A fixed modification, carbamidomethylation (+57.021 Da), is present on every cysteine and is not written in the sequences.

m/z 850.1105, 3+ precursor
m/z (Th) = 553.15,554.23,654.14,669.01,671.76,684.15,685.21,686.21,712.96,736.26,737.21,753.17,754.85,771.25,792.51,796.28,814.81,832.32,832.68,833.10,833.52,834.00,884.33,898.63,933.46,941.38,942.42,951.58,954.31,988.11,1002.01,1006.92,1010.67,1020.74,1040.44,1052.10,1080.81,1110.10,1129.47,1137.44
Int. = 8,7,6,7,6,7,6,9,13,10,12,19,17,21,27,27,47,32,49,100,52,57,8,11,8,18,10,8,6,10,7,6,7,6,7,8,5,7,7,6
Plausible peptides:
1. MYAQFITVGLLLASVGLSMYENK: good, 90%
PTMs: none
Share of listed intensity explained: 39%
Backbone bonds with an ion: 8 of 22
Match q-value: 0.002
Species: Saccharomyces cerevisiae
Precursor neutral mass: 2547.310 Da
Order taken from the database: M1-V8, G9-L10, L11-S14, Y20-K23
Peak annotations: 553.15 = y4+, 684.15 = y5+, 712.96 = y13++, 736.26 = b6-H2O+, 737.21 = b6-NH3+, 753.17 = y6-H2O+, 754.85 = b14++, 771.25 = y6+, 833.10 = b16++, 884.33 = y7+, 933.46 = b18++, 941.38 = y8+, 942.42 = y8+ 13C, 954.31 = b8+, 1040.44 = y9+

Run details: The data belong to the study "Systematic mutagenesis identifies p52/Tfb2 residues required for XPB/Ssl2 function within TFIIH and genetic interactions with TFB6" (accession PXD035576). Sample organism: Saccharomyces cerevisiae. Conditions of this sample: material: Rad3-protein A immunoprecipitate (TFIIH) from whole-cell extract; medium: CSM minus leucine; extract: IgG pull-down, TEV elution, trypsin digest. Protease: trypsin. Spectra were acquired on Orbitrap Eclipse. Low-resolution MS/MS; allow 0.5 m/z on fragment masses.